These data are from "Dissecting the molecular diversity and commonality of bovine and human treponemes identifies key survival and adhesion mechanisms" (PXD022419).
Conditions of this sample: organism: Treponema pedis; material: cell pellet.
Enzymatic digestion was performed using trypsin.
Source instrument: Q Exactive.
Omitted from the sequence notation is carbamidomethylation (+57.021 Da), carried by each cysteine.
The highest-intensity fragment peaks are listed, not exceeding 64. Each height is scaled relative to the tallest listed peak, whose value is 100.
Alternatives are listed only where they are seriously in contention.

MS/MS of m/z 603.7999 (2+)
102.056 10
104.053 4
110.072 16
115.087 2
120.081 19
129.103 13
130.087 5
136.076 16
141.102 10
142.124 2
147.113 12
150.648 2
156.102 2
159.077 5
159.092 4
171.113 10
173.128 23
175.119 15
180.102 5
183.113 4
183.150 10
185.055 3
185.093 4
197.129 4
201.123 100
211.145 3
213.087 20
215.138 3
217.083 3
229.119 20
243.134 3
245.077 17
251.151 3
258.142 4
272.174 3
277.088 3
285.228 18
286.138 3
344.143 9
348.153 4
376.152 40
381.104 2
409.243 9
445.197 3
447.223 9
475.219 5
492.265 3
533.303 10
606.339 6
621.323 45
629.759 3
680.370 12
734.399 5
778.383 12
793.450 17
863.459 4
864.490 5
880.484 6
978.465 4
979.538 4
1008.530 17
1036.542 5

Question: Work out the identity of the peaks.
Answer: 147.113 y1 | 409.243 y3 | 621.323 y5 | 734.399 y6 | 863.459 y7 | 978.465 y8 | 229.119 b2 | 344.143 b3 | 129.103 y1-H2O | 130.087 y1-NH3 | 201.123 a2 | 376.152 int PDY | 475.219 int PDYV | 102.056 imm. E | 136.076 imm. Y

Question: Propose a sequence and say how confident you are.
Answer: DLDEIPDYVK [secure, 99%]